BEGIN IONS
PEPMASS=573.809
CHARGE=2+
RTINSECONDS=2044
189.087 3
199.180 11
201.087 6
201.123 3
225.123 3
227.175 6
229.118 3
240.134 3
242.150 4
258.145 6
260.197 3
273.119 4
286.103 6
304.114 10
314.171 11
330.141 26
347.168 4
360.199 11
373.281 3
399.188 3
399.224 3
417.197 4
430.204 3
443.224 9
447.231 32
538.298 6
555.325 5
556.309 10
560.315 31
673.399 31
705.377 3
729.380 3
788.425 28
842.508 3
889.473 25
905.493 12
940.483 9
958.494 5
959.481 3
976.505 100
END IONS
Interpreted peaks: y(3) (360.199), y(4) (447.231), y(5) (560.315), y(6) (673.399), y(7) (788.425), y(8) (889.473), y(9) (976.505), b(3) (258.145), y(4)-NH3 (430.204), y(9)-H2O (958.494), y(9)-NH3 (959.481), b(3)-H2O (240.134), internal ST (189.087), internal LL-CO (199.180), internal LS (201.123), internal LL (227.175), internal DL (229.118), internal SGQ (273.119), internal STD-H2O (286.103), internal STD (304.114), internal STDL (417.197)
Peptide call: AVSTDLLSGQR
Estimated confidence: 99%
Other contenders: none
Calculated monoisotopic mass: 1145.6041 Da
Explained intensity: 72%
Bond coverage: 7 of 10
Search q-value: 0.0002
Protein: PNPLA domain-containing protein (CT1556, Q8KC70)
Residues: 147-157
Observed mass: 1145.603 Da

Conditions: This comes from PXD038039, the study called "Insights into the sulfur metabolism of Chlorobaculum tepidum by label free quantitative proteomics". The sample under study is from Chlorobaculum tepidum TLS. Conditions of this sample: material: extracellular sulfur globules; time: 20 hours post incubation. Protease for the digest: trypsin. Fragmentation | HCD.